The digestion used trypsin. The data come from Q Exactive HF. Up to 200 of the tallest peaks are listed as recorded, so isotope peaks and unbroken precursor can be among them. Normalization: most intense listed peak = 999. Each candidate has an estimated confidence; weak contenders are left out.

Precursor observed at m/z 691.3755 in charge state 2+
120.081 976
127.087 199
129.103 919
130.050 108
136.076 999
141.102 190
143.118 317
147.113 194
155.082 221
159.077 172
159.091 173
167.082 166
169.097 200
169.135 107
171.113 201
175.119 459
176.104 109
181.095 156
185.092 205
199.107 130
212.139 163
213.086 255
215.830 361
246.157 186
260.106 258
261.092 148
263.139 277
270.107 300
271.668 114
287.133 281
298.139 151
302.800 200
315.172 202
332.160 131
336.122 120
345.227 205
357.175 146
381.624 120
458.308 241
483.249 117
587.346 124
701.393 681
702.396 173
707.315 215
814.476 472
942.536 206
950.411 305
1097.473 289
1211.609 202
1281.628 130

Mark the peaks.
143.12 (a2) | 171.11 (b2) | 175.12 (y1) | 246.16 (y2) | 270.11 (GPD internal) | 345.23 (y3) | 357.18 (DQI internal) | 458.31 (y4) | 587.35 (y5) | 701.39 (y6) | 702.40 (y6 M+1) | 814.48 (y7) | 942.54 (y8)

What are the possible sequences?
AVGPDQINEIVAR [secure]

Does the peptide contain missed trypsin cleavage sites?
None were missed.

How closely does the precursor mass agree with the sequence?
Error +0.2 ppm vs. calculated m/z 691.3753.